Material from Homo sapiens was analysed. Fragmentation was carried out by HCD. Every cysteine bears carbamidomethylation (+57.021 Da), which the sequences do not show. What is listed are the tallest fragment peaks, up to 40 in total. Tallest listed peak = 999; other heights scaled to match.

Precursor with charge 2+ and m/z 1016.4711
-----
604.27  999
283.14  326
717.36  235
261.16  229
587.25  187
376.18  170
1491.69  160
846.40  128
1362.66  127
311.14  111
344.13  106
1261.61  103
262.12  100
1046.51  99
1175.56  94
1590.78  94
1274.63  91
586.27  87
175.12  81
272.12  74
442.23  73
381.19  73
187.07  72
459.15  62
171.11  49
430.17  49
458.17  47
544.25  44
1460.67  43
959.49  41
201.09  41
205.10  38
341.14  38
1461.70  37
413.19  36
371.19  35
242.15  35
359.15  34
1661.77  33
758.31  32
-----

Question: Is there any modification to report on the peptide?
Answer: No, there is none to report.

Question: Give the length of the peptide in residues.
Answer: A total of 18 residues.

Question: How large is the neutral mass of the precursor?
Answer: 2030.928 Da. Working: subtract the proton mass 1.00728 from the m/z, then multiply by 2.

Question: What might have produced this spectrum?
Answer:
* YFGGFGEVESIELPMDNK - 99%

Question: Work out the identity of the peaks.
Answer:
y2	261.16
y3	376.18
y5	604.27
y6	717.36
y7	846.40
y8	959.49
y9	1046.51
y10	1175.56
y11	1274.63
y13	1460.67
b2	311.14
b7	758.31
y3-NH3	359.15
y5-H2O	586.27
y5-NH3	587.25
a2	283.14
GE internal	187.07
FG internal	205.10
FGG internal	262.12
PMD internal	344.13
PMDN internal	458.17